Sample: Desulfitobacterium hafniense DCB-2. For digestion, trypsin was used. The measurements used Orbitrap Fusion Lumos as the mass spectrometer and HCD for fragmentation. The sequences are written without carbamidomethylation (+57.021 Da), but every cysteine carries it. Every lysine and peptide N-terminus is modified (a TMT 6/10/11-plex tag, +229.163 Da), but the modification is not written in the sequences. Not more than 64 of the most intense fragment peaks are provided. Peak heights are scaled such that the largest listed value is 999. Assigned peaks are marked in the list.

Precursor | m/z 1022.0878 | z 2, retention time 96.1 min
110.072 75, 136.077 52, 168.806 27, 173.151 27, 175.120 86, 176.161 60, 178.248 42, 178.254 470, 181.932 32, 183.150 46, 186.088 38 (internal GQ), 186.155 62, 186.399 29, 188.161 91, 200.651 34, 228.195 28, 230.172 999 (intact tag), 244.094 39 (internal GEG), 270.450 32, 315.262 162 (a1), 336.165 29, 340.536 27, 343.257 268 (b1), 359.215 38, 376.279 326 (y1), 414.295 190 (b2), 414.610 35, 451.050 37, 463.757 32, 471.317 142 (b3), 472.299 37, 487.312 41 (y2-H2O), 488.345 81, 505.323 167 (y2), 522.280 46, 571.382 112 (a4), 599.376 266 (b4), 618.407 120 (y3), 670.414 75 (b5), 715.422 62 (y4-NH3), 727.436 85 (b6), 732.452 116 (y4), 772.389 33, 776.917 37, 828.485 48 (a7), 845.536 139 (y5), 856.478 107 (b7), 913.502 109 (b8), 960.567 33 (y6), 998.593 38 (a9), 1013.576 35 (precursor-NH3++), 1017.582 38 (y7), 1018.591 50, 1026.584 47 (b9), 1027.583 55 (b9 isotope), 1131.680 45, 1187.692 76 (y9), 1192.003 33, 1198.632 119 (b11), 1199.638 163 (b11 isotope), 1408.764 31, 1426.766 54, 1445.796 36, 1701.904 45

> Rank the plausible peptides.
* LAGQAGEGLGDLNLEK, probability 99%